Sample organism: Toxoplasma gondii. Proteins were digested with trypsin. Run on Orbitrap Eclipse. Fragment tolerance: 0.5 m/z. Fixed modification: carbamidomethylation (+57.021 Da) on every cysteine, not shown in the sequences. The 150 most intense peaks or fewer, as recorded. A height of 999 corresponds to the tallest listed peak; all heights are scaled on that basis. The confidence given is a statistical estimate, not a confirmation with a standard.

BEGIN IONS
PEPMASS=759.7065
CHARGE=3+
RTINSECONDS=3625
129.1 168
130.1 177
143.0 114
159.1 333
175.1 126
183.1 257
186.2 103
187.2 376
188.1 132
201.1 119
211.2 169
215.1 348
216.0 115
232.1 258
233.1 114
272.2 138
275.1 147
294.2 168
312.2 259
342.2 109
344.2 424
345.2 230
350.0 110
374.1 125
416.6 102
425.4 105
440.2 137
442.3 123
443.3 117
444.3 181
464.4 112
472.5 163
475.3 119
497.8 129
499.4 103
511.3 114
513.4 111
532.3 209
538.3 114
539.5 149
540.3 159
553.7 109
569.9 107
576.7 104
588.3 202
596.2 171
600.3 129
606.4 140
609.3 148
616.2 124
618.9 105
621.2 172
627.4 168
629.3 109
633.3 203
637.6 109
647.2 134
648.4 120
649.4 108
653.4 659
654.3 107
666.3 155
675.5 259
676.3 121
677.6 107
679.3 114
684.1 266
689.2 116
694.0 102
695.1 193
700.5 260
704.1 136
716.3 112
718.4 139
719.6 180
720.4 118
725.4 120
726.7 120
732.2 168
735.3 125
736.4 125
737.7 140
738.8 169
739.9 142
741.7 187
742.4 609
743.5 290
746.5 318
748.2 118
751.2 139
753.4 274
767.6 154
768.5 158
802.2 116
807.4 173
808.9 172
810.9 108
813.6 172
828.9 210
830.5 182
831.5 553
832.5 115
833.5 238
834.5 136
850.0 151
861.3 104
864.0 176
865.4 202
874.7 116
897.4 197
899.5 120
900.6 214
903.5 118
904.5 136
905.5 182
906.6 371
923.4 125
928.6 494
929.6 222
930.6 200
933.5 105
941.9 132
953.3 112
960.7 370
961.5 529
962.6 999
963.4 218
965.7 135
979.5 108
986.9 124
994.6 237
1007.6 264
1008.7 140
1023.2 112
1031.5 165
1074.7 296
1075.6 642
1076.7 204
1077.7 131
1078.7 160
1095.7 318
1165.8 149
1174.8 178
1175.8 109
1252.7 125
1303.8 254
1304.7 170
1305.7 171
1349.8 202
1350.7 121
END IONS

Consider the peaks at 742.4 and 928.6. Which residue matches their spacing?
gap=186.2; residue=tryptophan (W); residue mass=186.1

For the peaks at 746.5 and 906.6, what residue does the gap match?
Observed difference: 160.1. Matching residue: cysteine (C) with carbamidomethylation. Residue mass: 160.0.

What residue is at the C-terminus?
R = arginine.

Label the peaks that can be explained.
| m/z | ion |
|---|---|
| 175.1 | y1 |
| 532.3 | y4 |
| 633.3 | y5 |
| 746.5 | y6 |
| 906.6 | y7 |
| 1007.6 | y8 |
| 1078.7 | y9 |
| 1349.8 | y12 |
| 675.5 | y12 2+ |
| 768.5 | y13 2+ |
| 742.4 | b7 |
| 928.6 | b8 |
| 725.4 | b7-NH3 |
| 186.2 | a2 |
| 1252.7 | y11 or b12-H2O |
| 159.1 | W immonium |
| 743.5 | b7 iso1 |
| 929.6 | b8 iso1 |
| 1008.7 | y8 iso1 |
| 1350.7 | y12 iso1 |

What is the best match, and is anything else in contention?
{"RGVSDINWPSSATCLTTQQR": "99%"}

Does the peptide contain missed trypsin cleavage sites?
The sequence shows 1: after R1.